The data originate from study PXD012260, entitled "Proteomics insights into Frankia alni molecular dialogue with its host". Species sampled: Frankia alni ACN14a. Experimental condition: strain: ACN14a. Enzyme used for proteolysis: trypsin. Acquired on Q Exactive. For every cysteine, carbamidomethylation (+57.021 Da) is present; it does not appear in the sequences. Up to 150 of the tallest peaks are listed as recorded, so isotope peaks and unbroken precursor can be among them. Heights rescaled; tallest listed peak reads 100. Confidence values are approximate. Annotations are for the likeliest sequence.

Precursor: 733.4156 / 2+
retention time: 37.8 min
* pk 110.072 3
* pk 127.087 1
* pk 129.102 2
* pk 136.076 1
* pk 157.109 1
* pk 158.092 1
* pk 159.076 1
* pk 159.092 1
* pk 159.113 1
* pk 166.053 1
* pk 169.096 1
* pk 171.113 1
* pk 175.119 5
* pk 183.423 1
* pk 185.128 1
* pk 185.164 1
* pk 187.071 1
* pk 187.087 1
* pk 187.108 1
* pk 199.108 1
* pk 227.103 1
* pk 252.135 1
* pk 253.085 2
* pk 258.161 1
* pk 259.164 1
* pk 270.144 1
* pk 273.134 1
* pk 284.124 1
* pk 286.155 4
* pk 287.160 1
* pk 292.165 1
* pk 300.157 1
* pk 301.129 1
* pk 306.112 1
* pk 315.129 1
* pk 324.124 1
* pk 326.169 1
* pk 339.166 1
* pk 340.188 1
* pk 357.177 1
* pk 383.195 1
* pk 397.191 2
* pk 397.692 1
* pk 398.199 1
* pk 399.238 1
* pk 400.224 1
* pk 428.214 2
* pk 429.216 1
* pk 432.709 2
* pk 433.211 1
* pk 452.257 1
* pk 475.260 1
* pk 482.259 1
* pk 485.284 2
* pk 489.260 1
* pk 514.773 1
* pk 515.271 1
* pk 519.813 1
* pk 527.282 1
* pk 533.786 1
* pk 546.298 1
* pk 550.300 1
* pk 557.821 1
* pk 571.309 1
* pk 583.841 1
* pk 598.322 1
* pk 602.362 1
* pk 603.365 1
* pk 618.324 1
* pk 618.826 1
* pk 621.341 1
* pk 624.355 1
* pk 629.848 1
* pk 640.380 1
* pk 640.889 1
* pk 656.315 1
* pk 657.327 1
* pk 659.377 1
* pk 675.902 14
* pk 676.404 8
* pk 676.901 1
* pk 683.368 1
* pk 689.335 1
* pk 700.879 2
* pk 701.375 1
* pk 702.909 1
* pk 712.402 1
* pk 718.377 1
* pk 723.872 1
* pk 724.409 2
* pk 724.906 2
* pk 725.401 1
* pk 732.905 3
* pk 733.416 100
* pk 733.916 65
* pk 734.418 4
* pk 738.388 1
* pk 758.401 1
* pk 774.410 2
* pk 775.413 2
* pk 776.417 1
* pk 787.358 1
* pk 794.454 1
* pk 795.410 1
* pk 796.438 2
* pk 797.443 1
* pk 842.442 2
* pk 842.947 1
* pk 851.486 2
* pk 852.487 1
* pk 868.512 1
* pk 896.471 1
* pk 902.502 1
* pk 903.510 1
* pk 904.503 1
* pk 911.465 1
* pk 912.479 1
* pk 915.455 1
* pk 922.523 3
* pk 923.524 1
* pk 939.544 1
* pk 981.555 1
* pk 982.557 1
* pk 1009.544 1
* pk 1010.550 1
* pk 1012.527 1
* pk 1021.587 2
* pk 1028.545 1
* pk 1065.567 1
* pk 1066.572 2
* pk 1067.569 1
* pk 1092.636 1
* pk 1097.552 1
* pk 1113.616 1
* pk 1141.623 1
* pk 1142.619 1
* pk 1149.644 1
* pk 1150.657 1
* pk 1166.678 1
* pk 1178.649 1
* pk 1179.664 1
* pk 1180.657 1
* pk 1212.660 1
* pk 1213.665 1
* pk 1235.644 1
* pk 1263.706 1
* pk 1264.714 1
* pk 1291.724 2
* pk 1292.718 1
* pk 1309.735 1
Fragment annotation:
175.119	y1+
485.284	y5+
868.512	y9+
939.544	y10+
519.813	y11++
1166.678	y13+
583.841	y13++
640.380	y14++
675.902	y15++
187.071	b2+
300.157	b3+
357.177	b4+
428.214	b5+
527.282	b6+
598.322	b7+
981.555	b11+
1149.644	b13+
1291.724	b15+
157.109	y1-H2O+
158.092	y1-NH3+
624.355	y6-NH3+
851.486	y9-NH3+
922.523	y10-NH3+
1021.587	y11-NH3+
1092.636	y12-NH3+
339.166	b4-H2O+
159.076	a2+
724.409	parent-H2O++
724.906	parent-NH3++
733.416	parent++
169.096	int PA
171.113	int LG
185.128	int AL
429.216	b5+ isotope
676.404	y15++ isotope
676.901	y15++ 2nd isotope
733.916	parent++ isotope
734.418	parent++ 2nd isotope
852.487	y9-NH3+ isotope
923.524	y10-NH3+ isotope
982.557	b11+ isotope
1150.657	b13+ isotope
1292.718	b15+ isotope
Shortlist:
1. DALGAVAGGIRPAAAR: near certain, 99%
Mods: none
Chemical formula: C62H108N22O19
Monoisotopic mass: 1464.8161 Da
Mass error: +0.4 ppm
Explained intensity: 72%
Backbone bonds with an ion: 10 of 15
Protein: [acyl-carrier-protein] S-malonyltransferase (FRAAL5668, Q0RE14)
Neutral mass: 1464.817 Da
Probably mixed in: VWIYKGDIVQSR (2+), giving b2+ 286.155, b3+ 399.238, y5+ 602.362, y7+ 774.410, y8+ 902.502, y9+ 1065.567, y10+ 1178.649